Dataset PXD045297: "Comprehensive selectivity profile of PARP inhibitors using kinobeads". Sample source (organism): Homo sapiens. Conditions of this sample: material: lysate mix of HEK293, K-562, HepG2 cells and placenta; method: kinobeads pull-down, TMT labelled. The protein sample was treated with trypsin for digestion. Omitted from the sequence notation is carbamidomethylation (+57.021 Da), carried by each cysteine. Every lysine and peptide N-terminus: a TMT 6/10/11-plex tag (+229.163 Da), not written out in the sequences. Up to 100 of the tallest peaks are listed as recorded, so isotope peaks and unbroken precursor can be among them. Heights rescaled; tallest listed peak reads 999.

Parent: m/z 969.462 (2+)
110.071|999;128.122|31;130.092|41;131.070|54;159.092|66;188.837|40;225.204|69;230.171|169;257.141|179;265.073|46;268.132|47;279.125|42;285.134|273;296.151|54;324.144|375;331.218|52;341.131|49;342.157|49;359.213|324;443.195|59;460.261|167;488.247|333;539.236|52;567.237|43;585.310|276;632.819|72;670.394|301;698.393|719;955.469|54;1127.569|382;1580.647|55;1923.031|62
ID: EEPIPCTAHWHFGQ - very high, 99%
Calculated monoisotopic mass: 1936.9093 Da
Share of listed intensity explained: 89%
Backbone bonds with an ion: 7 of 13
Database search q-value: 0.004
Source protein: Ribosyldihydronicotinamide dehydrogenase [quinone] (NQO2, P16083)
Organism: Homo sapiens
Ion assignments:
ion	m/z
immonium H	110.071
b4	698.393
b8	1127.569
int. HW	324.144
b2	488.247
b1	359.213
a4	670.394
b3	585.310
int. HF	285.134
int. HF-CO	257.141
tag ion	230.171
a2	460.261
b9 2+	632.819
immonium W	159.092
b6	955.469
int. HW-CO	296.151
a1	331.218
int. HFG	342.157
int. PCTAH	567.237
reporter	128.122